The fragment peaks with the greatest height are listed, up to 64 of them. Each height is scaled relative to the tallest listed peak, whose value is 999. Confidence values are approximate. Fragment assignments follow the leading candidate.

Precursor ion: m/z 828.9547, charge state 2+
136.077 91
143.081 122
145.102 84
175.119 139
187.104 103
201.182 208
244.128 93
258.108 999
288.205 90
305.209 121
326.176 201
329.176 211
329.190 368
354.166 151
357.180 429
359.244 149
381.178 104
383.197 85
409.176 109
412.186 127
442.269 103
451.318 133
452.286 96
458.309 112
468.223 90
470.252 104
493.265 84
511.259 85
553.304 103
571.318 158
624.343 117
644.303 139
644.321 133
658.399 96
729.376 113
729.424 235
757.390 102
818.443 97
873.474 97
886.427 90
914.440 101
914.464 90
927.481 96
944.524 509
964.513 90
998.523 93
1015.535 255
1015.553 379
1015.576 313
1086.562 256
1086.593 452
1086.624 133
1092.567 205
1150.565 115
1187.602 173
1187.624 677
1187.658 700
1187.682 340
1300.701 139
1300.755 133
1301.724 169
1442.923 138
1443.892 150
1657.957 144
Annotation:
143.081 b2
175.119 y1
244.128 int TAA
258.108 b3
288.205 y2
357.180 b4
359.244 y3
442.269 a5
458.309 y4
470.252 b5
553.304 b6-H2O
571.318 b6
624.343 b7-H2O
658.399 y6
729.424 y7
927.481 y9-NH3
944.524 y9
998.523 y10-NH3
1015.553 y10
1086.593 y11
1187.624 y12
1300.701 y13
ID: AADVITAANTAAEVALR, high
Error: +6.4 ppm | Share of listed intensity explained: 45% | Order not shown by the fragments: N9-T10, A12-E13

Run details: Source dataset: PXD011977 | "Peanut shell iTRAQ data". Derived from Arachis hypogaea. Sample details: run type: fraction series; material: shell; extract: high-pH reversed-phase peptide fraction; itraq channels: mixed treatment conditions. Enzyme used for proteolysis: trypsin. Measured on TripleTOF 5600.